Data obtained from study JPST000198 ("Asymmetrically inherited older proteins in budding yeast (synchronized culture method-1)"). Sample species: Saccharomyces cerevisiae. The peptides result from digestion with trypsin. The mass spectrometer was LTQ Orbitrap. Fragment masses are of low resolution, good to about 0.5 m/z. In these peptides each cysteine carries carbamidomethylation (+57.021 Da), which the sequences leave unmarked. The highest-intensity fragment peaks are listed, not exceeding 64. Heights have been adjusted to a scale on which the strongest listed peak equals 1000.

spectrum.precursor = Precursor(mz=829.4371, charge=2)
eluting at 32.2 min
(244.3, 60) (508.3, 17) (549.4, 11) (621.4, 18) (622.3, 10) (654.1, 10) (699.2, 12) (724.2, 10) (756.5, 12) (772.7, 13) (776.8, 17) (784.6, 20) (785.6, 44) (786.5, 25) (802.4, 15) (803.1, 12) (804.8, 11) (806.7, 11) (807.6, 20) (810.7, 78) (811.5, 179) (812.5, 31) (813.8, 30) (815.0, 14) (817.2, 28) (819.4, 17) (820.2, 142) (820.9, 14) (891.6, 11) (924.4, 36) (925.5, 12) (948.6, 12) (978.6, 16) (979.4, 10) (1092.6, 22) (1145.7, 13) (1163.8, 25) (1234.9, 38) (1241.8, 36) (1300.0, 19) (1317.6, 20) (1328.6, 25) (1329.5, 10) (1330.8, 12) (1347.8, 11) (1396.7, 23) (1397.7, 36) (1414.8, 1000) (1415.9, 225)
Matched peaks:
m/z 244.3: y2
m/z 1092.6: y9
m/z 1163.8: y10
m/z 1234.9: y11
m/z 1414.8: b13
m/z 1396.7: b13-H2O
m/z 1397.7: b13-NH3
m/z 820.2: prec-H2O++
m/z 1415.9: b13 isotope
Match: NPVLAANSTQFRDPK [99%]
Modifications: none
Molecular formula: C72H116N22O23
Matched intensity: 63%
Bonds covered: 4 of 14
From protein: Invertase 2 (SUC2, P00724)
Organism: Saccharomyces cerevisiae
Residues the ladder does not order: N1-L4, N7-D13, P14-K15